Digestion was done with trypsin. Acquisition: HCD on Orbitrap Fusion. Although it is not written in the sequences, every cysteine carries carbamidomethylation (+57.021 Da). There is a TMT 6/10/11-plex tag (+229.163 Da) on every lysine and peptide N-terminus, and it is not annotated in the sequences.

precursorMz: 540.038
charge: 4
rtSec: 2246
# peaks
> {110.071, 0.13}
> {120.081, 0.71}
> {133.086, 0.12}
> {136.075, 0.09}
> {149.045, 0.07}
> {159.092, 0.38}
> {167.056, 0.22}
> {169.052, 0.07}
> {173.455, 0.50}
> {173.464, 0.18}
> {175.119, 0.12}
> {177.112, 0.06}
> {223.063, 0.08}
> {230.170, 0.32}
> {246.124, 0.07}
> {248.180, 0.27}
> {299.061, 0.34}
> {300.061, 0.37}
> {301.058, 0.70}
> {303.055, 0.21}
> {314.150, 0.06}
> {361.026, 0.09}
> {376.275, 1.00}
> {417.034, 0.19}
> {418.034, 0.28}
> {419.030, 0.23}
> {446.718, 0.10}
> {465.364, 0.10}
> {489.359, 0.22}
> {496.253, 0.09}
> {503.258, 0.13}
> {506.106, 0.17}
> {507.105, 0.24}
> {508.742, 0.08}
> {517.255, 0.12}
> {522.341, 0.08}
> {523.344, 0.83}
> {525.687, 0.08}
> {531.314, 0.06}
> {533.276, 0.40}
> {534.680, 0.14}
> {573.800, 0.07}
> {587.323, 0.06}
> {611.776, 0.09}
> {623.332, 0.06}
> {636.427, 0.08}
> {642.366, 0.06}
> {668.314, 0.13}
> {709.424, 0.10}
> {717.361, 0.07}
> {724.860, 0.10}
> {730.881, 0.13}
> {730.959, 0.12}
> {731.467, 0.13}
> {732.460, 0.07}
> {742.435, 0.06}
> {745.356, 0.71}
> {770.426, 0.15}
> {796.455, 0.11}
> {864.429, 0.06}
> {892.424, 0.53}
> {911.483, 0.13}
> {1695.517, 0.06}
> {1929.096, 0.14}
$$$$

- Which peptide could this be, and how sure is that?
  TSDPDFLAAVDSWFK
Reliability: 0.99

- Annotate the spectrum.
  y1 (376.275); y2 (523.344); y3 (709.424); y4 (796.455); y5 (911.483); b3 (533.276); b5 (745.356); b6 (892.424); a5 (717.361); a6 (864.429); immonium F (120.081); immonium W (159.092); whole tag (230.170)

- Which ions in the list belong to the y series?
  y1, y2, y3, y4 and y5.

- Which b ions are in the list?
  b3, b5 and b6.